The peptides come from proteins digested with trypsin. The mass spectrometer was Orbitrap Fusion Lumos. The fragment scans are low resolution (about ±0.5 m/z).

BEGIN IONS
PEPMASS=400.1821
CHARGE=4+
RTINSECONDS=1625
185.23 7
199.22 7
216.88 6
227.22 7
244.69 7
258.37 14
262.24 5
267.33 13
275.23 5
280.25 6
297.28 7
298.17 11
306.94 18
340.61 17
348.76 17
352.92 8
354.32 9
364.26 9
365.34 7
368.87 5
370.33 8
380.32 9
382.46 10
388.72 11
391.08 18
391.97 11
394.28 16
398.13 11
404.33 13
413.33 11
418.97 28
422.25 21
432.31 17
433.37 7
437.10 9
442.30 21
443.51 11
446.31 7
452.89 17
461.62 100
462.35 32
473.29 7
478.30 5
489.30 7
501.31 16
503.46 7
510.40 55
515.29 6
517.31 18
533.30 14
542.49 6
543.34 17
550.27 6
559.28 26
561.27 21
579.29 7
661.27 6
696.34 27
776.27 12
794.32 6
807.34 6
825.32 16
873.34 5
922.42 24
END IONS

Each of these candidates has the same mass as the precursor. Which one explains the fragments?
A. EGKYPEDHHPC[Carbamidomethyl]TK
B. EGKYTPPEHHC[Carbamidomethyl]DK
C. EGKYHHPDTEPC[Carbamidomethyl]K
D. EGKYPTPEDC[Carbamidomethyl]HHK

Choice B, EGKYTPPEHHC[Carbamidomethyl]DK.

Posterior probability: 0.99
Peak annotations:
y2+ +DK	262.24
y3+ +C[Carbamidomethyl]	422.25
y4+ +H	559.28
y4++	280.25
y5+ +H	696.34
y5++	348.76
y6+ +E	825.32
y6++	413.33
y7+ +P	922.42
y7++	461.62
y8++ +P	510.40
b4+	478.30
b5+ +T	579.29
y6-H2O+	807.34
y7-H2O++	452.89
b3-H2O+	297.28
b3-NH3+	298.17